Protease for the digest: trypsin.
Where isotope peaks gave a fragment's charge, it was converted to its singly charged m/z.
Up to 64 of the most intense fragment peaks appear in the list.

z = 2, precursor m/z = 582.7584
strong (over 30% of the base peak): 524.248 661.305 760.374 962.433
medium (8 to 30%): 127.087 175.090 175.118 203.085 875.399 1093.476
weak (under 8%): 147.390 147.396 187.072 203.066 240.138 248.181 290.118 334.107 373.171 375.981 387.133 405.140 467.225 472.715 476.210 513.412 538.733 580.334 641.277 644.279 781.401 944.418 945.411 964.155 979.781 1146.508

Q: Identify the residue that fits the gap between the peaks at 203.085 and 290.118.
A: It works out to 87.033, which fits serine (S) (residue mass 87.032).

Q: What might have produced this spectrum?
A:
* AMSDVHGYER, 0.99

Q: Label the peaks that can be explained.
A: 962.433 = y8 | 661.305 = y5 | 524.248 = y4 | 760.374 = y6 | 175.090 = a2 | 1093.476 = y9 | 875.399 = y7 | 203.085 = b2 | 175.118 = y1 | 405.140 = b4 | 945.411 = y8-NH3 | 641.277 = b6 | 203.066 = int. SD | 472.715 = y8-H2O 2+ | 387.133 = b4-H2O | 467.225 = y3 | 944.418 = y8-H2O | 334.107 = int. MSD | 538.733 = y9-NH3 2+ | 644.279 = y5-NH3 | 290.118 = b3

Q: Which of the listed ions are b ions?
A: b2, b3, b4 and b6.